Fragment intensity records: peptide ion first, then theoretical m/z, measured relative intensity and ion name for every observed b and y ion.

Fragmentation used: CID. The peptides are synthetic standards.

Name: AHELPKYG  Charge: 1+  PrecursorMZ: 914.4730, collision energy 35
843.436:5 y(7)
839.441:66 b(7)
706.377:30 y(6)
676.378:25 b(6)
577.334:36 y(5)
548.283:8 b(5)
464.250:100 y(4)
451.230:88 b(4)
367.198:8 y(3)
338.146:50 b(3)

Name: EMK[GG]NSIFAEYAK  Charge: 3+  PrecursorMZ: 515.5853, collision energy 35
817.387:4 b(6)
728.361:100 y(6)
704.303:2 b(5)
664.303:1 b(10)++
642.833:4 y(10)++
617.271:2 b(4)
582.771:6 b(9)++
581.293:18 y(5)
510.256:2 y(4)
482.731:4 b(7)++
464.742:4 y(8)++
421.226:3 y(7)++
409.197:20 b(6)++
381.213:2 y(3)
364.684:39 y(6)++
261.090:2 b(2)

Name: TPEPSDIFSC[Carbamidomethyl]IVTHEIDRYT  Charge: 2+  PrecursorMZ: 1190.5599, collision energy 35
1955.917:2 y(16)
1941.890:11 b(17)
1868.885:2 y(15)
1826.863:3 b(16)
1753.858:16 y(14)
1713.779:6 b(15)
1640.774:17 y(13)
1584.736:6 b(14)
1493.705:17 y(12)
1447.677:1 b(13)
1406.673:5 y(11)
1346.630:7 b(12)
1247.561:4 b(11)
1246.643:7 y(10)
1140.036:14 y(19)++
1134.477:9 b(10)
1133.559:21 y(9)
1131.031:29 b(19)++
1091.510:38 y(18)++
1049.499:11 b(18)++
1034.490:38 y(8)
1026.988:100 y(17)++
978.462:3 y(16)++
974.447:2 b(9)
971.449:3 b(17)++
934.946:7 y(15)++
933.442:20 y(7)
887.415:1 b(8)
877.433:13 y(14)++
820.891:2 y(13)++
796.384:11 y(6)
740.346:2 b(7)
667.341:11 y(5)
627.262:8 b(6)
554.257:3 y(4)
439.230:10 y(3)

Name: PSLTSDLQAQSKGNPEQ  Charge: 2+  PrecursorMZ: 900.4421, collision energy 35
1653.808:1 b(16)
1615.792:1 y(15)
1502.708:5 y(14)
1427.713:100 b(14)
1401.661:12 y(13)
1314.628:13 y(12)
1313.670:7 b(13)
1256.648:22 b(12)
1199.601:24 y(11)
1128.553:10 b(11)
1086.517:20 y(10)
1041.521:20 b(10)
958.459:44 y(9)
913.463:10 b(9)
887.422:10 y(8)
851.916:5 y(16)++
842.425:27 b(8)
827.408:88 b(16)++
808.400:10 y(15)++
762.886:5 b(15)++
759.363:45 y(7)
751.858:2 y(14)++
714.367:20 b(7)
701.334:2 y(13)++
672.331:14 y(6)
657.338:2 b(13)++
601.283:20 b(6)
544.236:5 y(5)
487.215:4 y(4)
486.256:3 b(5)
399.224:8 b(4)
373.172:49 y(3)

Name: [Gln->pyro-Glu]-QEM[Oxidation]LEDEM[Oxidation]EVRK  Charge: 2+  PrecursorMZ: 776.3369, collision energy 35
1405.561:12 b(11)
1249.460:4 b(10)
1164.557:12 y(9)
1150.391:5 b(9)
1051.472:36 y(8)
1021.349:7 b(8)
922.430:54 y(7)
874.313:8 b(7)
807.403:82 y(6)
745.271:83 b(6)
720.821:7 y(11)++
703.284:13 b(11)++
678.360:24 y(5)
656.300:28 y(10)++
630.244:54 b(5)
582.782:8 y(9)++
531.325:7 y(4)
526.240:3 y(8)++
501.201:44 b(4)
461.719:8 y(7)++
402.282:23 y(3)
388.117:100 b(3)
303.214:10 y(2)
241.082:4 b(2)

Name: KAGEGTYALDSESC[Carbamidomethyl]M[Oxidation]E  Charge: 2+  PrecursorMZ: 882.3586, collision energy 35
1564.578:6 y(14)
1507.556:3 y(13)
1469.621:20 b(14)
1378.514:13 y(12)
1321.492:3 y(11)
1309.591:24 b(13)
1222.559:65 b(12)
1220.445:17 y(10)
1093.516:20 b(11)
1057.381:45 y(9)
1006.484:67 b(10)
986.344:46 y(8)
891.457:71 b(9)
873.260:100 y(7)
808.832:50 b(15)++
778.373:60 b(8)
758.233:55 y(6)
735.314:8 b(14)++
707.336:53 b(7)
671.201:13 y(5)
655.299:1 b(13)++
544.273:16 b(6)
542.159:39 y(4)
455.126:22 y(3)
443.225:2 b(5)
386.203:9 b(4)
295.096:19 y(2)

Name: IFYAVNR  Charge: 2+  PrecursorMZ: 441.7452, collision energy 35
769.399:5 y(6)
622.331:100 y(5)
594.329:2 b(5)
495.260:5 b(4)
459.267:14 y(4)
424.223:9 b(3)
388.230:9 y(3)
311.669:2 y(5)++
289.162:3 y(2)
261.160:36 b(2)

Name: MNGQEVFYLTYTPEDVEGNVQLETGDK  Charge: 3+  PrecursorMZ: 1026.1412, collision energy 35
1730.808:2 y(16)
1629.760:5 y(15)
1447.656:13 b(12)
1403.665:2 y(13)
1346.609:34 b(11)
1288.638:2 y(12)
1259.105:5 y(22)++
1209.571:11 y(21)++
1189.570:10 y(11)
1183.545:8 b(10)
1136.037:10 y(20)++
1082.498:15 b(9)
1060.527:16 y(10)
1054.505:10 y(19)++
1003.505:4 y(9)
997.963:46 y(18)++
969.413:9 b(8)
947.439:16 y(17)++
889.463:5 y(8)
865.908:100 y(16)++
815.384:44 y(15)++
806.350:9 b(7)
790.394:13 y(7)
702.336:2 y(13)++
662.336:9 y(6)
659.282:2 b(6)
644.823:1 y(12)++
560.213:2 b(5)
549.251:4 y(5)
420.209:7 y(4)

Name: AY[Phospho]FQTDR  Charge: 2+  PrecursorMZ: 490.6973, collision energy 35
909.350:5 y(6)
806.276:5 b(6)
691.249:4 b(5)
666.321:100 y(5)
590.201:16 b(4)
519.252:21 y(4)
462.142:17 b(3)
455.179:2 y(6)++
391.194:37 y(3)
333.664:1 y(5)++
315.074:71 b(2)
290.146:9 y(2)
175.119:10 y(1)

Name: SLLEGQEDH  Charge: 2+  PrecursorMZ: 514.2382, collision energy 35
872.400:2 b(8)
827.353:99 y(7)
757.373:5 b(7)
714.269:82 y(6)
628.330:6 b(6)
585.226:82 y(5)
528.205:8 y(4)
500.271:14 b(5)
470.722:5 y(8)++
443.250:42 b(4)
414.180:100 y(7)++
400.146:11 y(3)
357.638:2 y(6)++
314.207:26 b(3)
293.117:1 y(5)++
271.104:5 y(2)
201.123:33 b(2)
156.077:1 y(1)

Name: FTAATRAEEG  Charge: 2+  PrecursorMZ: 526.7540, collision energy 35
905.432:4 y(9)
848.426:40 b(8)
804.385:100 y(8)
733.348:26 y(7)
719.383:11 b(7)
662.310:30 y(6)
648.346:9 b(6)
561.263:9 y(5)
492.245:5 b(5)
489.238:64 b(9)++
453.220:7 y(9)++
424.717:9 b(8)++
405.162:4 y(4)
402.696:8 y(8)++
391.198:13 b(4)
367.177:2 y(7)++
334.124:2 y(3)
320.160:4 b(3)
249.123:28 b(2)
205.082:7 y(2)